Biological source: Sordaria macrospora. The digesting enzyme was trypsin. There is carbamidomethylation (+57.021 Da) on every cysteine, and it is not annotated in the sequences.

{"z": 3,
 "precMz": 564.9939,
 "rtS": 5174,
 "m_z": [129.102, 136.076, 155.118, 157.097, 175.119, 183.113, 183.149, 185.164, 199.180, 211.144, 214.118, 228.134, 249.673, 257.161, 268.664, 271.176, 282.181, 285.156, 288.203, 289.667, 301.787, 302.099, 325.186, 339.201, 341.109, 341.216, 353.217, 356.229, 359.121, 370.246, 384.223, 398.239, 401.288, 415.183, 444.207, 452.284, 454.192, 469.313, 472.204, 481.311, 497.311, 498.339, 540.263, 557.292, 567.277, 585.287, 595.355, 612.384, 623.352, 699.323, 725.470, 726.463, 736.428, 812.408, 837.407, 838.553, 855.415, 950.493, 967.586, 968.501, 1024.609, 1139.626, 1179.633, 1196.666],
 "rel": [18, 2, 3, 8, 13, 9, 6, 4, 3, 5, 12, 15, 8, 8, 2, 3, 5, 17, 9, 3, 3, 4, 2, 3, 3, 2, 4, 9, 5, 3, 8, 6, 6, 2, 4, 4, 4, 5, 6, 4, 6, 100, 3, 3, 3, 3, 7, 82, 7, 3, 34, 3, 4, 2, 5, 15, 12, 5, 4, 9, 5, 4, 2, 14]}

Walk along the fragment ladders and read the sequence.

In neutral form, the 3+ precursor at m/z 564.9939 has a mass of 1691.960 Da.

y ions in order from the C-terminus, measured from water plus a proton (19.018):
y1 175.119: +156.101 = R
y2 288.203: +113.084 = L/I
y3 401.288: +113.085 = L/I
y4 498.339: +97.051 = P
y5 612.384: +114.045 = N
y6 725.470: +113.086 = L/I
y7 838.553: +113.083 = L/I
y8 967.586: +129.033 = E
y9 1024.609: +57.023 = G
y10 1139.626: +115.017 = maybe D
y11 1196.666: +57.040 = G
Remainder from the last y ion to MH+: 496.30 = a gap that this step does not resolve

b ladder (N-terminus first), start = proton (1.007):
b 157.097: +156.090 = a gap that could be R, or G + V
b 214.118: +57.021 = G
b 285.156: +71.038 = A
b 384.223: +99.067 = V
b 497.311: +113.088 = L/I
b 855.415: +358.104 = a gap that this step does not resolve
b 968.501: +113.086 = L/I

Result: [156.090]GAVLG[115.017]GELLNPLLR, incomplete where a mass is shown. Leu and Ile weigh the same, so both are written L.

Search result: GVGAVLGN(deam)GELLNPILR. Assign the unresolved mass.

- GV: calculated 156.090, observed 156.090
- N(deam): calculated 115.027, observed 115.017
The peptide's calculated mass is 1691.957 Da.

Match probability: 0.98
Assignments:
498.339,y4
612.384,y5
725.470,y6
129.102,a2
285.156,b4
228.134,int LN
838.553,y7
1196.666,y11
175.119,y1
214.118,b3
855.415,b10
288.203,y2
356.229,a5
968.501,b11
249.673,y4²⁺
257.161,a4
157.097,b2
384.223,b5
595.355,y5-NH3
401.288,y3
183.149,int PI-CO
497.311,b6
359.121,int GN(deam)GE
469.313,a6
950.493,b11-H2O
837.407,b10-H2O
1024.609,y9
211.144,int PI
481.311,y4-NH3
967.586,y8
1139.626,y10
302.099,int N(deam)GE
271.176,y2-NH3
325.186,int LNP
341.216,int LLN
1179.633,y11-NH3
415.183,int N(deam)GEL